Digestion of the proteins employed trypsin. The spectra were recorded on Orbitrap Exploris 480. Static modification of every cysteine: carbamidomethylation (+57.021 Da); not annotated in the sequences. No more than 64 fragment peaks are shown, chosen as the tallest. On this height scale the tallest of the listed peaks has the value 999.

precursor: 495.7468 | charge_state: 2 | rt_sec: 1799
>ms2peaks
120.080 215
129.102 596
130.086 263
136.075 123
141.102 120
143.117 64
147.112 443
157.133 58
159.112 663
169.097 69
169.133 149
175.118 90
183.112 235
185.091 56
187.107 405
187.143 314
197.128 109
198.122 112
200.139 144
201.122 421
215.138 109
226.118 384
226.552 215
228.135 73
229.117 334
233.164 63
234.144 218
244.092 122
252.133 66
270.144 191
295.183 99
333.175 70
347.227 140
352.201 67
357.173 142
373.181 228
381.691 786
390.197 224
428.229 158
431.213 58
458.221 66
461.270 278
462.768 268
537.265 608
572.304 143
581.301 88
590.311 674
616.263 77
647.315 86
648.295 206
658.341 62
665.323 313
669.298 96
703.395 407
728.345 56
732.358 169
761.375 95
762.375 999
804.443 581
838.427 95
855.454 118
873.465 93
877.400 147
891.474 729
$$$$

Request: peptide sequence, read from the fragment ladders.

Precursor m/z 495.7468 at 2+ works out to 989.479 Da neutral mass.

We read the y series from the C-terminus, starting from water plus a proton (19.018):
y1 147.112: +128.094 = K
y? 333.175: +186.063 = possibly W, or A + D, or E + G
y? 390.197: +57.022 = G
y? 537.265: +147.068 = F
y? 665.323: +128.058 = Q
y? 762.375: +97.052 = P
y? 877.400: +115.025 = D
Delta (MH+ - last y): 113.09 = L/I

The steps fix LDPQFG<186.063>K, where a mass stands for residues that they leave open. Any L could be I.

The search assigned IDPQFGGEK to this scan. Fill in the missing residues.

186.063 Da is GE, whose residues add up to 186.064.
Total: 989.482 Da calculated, 989.479 Da from the precursor.

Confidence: 99%
Labelled peaks: y1 = 147.112 | y3 = 333.175 | y4 = 390.197 | y5 = 537.265 | y6 = 665.323 | y7 = 762.375 | y7 2+ = 381.691 | y8 = 877.400 | b2 = 229.117 | y1-H2O = 129.102 | y1-NH3 = 130.086 | y6-H2O = 647.315 | y6-NH3 = 648.295 | y7-NH3 2+ = 373.181 | a2 = 201.122 | GGE internal = 244.092 | Imm-F = 120.080
Likely also present: VSTIENLSK, 2+, precursor 495.77. Ions: b2 = 187.107 | y2 = 234.144 | y3 = 347.227 | y4 = 461.270 | y5 = 590.311 | y6 = 703.395 | y7 = 804.443 | y8 = 891.474